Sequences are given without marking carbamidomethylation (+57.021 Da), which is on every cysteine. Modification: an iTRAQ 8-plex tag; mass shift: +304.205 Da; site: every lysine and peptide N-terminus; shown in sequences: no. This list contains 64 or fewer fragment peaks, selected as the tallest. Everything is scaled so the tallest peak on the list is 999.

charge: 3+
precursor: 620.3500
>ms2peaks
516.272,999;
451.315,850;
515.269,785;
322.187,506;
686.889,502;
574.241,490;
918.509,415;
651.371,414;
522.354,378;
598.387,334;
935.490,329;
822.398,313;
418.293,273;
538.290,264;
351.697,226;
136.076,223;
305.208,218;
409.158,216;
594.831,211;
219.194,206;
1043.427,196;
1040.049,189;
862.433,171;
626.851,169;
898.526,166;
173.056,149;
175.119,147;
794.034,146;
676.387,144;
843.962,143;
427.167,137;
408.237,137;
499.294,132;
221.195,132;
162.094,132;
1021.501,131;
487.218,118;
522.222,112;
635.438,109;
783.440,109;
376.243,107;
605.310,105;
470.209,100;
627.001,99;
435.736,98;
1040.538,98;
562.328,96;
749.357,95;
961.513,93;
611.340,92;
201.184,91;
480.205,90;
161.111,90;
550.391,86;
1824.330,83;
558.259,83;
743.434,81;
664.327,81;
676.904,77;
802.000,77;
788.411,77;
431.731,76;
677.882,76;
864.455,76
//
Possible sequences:
  EADELVSGGVFK (confidence 0.90)
Share of listed intensity explained: 15%
Backbone bonds with an ion: 6 of 11
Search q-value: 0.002
Species: Phaeodactylum tricornutum
Measured neutral mass: 1858.028 Da
Residues whose order the peaks leave open: E1-A2, D3-E4, S7-V10
Explained peaks:
* 451.315 = y(1)
* 499.294 = y(7)++
* 598.387 = y(2)
* 677.882 = y(10)++
* 749.357 = b(4)
* 862.433 = b(5)
* 898.526 = y(6)
* 961.513 = b(6)

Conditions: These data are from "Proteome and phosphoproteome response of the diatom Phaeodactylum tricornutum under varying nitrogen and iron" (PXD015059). Species sampled: Phaeodactylum tricornutum. Recorded for this sample: material: cells. For digestion, trypsin was used. Instrument used: LTQ Orbitrap Velos.